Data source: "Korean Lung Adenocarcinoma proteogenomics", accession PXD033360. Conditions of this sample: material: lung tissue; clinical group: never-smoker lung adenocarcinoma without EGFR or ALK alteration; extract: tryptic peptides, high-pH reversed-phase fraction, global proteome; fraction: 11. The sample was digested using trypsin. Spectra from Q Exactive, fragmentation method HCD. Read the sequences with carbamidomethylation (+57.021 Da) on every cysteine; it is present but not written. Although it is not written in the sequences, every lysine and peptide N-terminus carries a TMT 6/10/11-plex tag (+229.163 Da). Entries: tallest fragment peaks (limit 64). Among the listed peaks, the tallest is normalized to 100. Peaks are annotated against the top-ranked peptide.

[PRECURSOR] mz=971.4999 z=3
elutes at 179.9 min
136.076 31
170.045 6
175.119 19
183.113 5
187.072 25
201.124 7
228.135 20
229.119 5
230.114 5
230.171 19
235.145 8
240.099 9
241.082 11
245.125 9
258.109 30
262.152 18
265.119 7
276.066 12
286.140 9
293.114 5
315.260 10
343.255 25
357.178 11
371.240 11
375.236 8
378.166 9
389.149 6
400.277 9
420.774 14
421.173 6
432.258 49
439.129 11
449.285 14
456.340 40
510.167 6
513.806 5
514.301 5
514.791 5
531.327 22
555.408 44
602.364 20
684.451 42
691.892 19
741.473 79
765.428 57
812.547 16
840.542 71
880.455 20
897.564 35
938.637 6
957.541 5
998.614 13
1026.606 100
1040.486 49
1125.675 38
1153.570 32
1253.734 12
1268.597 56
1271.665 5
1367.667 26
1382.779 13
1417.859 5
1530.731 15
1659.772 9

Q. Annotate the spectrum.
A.
mz,ion
175.119,y1 +R
262.152,y2 +S
375.236,y3 +L
432.258,y4 +G
531.327,y5 +V
602.364,y6 +A
765.428,y7 +Y
880.455,y8 +D
1040.486,y9 +C
1153.570,y10 +I
1268.597,y11 +D
1367.667,y12 +V
1530.731,y13 +Y
1659.772,y14 +E
343.255,b1 +I
456.340,b2 +L
555.408,b3 +V
684.451,b4 +E
741.473,b5 +G
840.542,b6 +V
897.564,b7 +G
1026.606,b8 +E
1125.675,b9 +V
1253.734,b10 +Q
1382.779,b11 +E
245.125,y2-NH3
514.301,y5-NH3
315.260,a1
812.547,a6
998.614,a8
183.113,int. LS-H2O
187.072,int. EG
201.124,int. LS
228.135,int. VQ
229.119,int. VE
230.114,int. QE-CO
240.099,int. QE-H2O
258.109,int. QE
265.119,int. EY-CO
276.066,int. CD
286.140,int. VEG
293.114,int. EY
357.178,int. EVQ
378.166,int. YVD
389.149,int. DIC
421.173,int. QEY
439.129,int. CDY
510.167,int. CDYA
136.076,immonium Y
230.171,whole tag

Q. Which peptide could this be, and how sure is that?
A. ILVEGVGEVQEYVDICDYAVGLSR
ID confidence: almost certain
Other contenders: none found

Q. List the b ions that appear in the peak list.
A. b1, b2, b3, b4, b5, b6, b7, b8, b9, b10 and b11.

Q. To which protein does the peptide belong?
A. Alpha-aminoadipic semialdehyde dehydrogenase (ALDH7A1, P49419), residues 139 to 162.

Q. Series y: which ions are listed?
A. y1, y2, y3, y4, y5, y6, y7, y8, y9, y10, y11, y12, y13 and y14.

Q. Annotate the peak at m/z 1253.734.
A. The ion observed at m/z 1253.734 is b10. It represents the first 10 residues (ILVEGVGEVQ), charge 1+.